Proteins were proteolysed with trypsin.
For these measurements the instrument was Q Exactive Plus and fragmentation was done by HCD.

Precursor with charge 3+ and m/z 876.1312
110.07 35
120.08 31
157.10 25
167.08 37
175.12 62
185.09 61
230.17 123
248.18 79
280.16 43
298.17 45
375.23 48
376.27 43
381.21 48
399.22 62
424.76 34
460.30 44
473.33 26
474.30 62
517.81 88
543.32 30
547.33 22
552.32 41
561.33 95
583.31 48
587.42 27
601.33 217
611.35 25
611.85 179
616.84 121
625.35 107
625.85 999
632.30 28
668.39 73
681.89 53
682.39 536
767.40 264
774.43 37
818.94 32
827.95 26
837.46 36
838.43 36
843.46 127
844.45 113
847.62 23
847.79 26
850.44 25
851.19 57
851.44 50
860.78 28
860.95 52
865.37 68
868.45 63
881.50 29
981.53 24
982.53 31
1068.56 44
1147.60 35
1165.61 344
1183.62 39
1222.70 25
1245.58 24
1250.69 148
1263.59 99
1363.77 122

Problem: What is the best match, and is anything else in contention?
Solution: [+229.1629]-K[+229.1629]SSSVSSEIPSLTPS[+79.9663]PESIR
How sure: near certain

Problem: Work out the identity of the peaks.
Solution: PS-CO internal 157.10 | PS-H2O internal 167.08 | y1 175.12 | PS internal 185.09 | intact tag 230.17 | IPS-H2O internal 280.16 | IPS internal 298.17 | y3 375.23 | PSLT internal 399.22 | b4²⁺ 424.76 | b5²⁺ 474.30 | b6²⁺ 517.81 | b7-H2O²⁺ 552.32 | b7²⁺ 561.33 | y5-H2O 583.31 | b1 587.42 | y5 601.33 | b8-H2O²⁺ 616.84 | b8²⁺ 625.85 | y11²⁺ 632.30 | b9²⁺ 682.39 | y7-H3PO4 767.40 | b11²⁺ 774.43 | p-H3PO4³⁺ 843.46 | y7 865.37 | y8-H3PO4 868.45 | b13²⁺ 881.50 | y9-H3PO4 981.53 | y10-H3PO4 1068.56 | y11-H3PO4 1165.61 | a8 1222.70 | y11-H2O 1245.58 | b8 1250.69 | y11 1263.59 | b9 1363.77

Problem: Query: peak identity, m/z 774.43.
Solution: m/z 774.43: b11²⁺, the first 11 residues (KSSSVSSEIPS), charge 2+.

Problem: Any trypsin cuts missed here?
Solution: 1 skipped, after K1.